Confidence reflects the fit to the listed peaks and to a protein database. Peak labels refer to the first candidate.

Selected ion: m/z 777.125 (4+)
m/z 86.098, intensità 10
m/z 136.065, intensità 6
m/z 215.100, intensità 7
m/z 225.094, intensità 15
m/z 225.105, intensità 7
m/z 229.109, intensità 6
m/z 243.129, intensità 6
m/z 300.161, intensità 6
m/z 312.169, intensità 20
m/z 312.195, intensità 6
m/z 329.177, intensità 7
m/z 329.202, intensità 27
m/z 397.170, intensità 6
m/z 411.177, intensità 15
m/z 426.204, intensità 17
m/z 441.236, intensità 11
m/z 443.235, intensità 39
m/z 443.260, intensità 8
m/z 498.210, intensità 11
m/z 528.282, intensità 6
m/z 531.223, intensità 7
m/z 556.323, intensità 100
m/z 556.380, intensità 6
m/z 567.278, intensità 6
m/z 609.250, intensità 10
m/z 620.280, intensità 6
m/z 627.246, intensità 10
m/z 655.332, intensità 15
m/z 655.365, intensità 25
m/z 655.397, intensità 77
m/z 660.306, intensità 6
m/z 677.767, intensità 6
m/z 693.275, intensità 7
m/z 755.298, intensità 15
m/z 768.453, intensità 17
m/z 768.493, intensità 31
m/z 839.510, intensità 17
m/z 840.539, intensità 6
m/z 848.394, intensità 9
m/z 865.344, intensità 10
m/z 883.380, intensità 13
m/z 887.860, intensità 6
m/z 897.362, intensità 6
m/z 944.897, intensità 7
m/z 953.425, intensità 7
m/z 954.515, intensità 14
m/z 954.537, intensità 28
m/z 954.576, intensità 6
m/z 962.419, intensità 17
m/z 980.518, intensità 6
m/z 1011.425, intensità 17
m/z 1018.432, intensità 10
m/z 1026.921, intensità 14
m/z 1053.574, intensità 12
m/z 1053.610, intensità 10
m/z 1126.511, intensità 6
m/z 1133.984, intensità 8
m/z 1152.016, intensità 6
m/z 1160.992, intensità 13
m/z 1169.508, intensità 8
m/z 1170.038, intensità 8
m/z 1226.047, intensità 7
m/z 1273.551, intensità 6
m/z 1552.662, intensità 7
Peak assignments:
443.235  y4
556.323  y5
655.397  y6
839.510  y8
954.537  y9
1053.610  y10
411.177  b3
498.210  b4
627.246  b5
755.298  b6
883.380  b7
1011.425  b8
677.767  b11^2+
962.419  b17^2+
1026.921  b18^2+
1133.984  b20^2+
1169.508  b21^2+
1226.047  b22^2+
312.169  y3-NH3
426.204  y4-NH3
609.250  b5-H2O
865.344  b7-H2O
897.362  b16-NH3^2+
953.425  b17-H2O^2+
1018.432  b18-NH3^2+
1160.992  b21-NH3^2+
312.195  internal PTL
441.236  internal PTLE
531.223  internal WSEQ
655.332  internal PTLEVD
86.098  immonium L/I
Best candidate: SHWSEQQQNNDNGSPTLEVDALVLNPGR (very high)
Modifications: none | Calculated monoisotopic mass: 3104.4548 Da | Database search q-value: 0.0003 | Protein: Transcriptional regulatory protein CpxR (cpxR, P0AE89) | Position in protein: 118-145 | Species: Escherichia coli | Stretches of unproven order: S1-W3, N9-D11, N12-L17, N25-R28

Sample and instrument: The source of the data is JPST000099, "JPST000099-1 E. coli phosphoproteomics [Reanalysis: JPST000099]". Organism: Escherichia coli. The digesting enzyme was trypsin. Measured on TripleTOF 5600.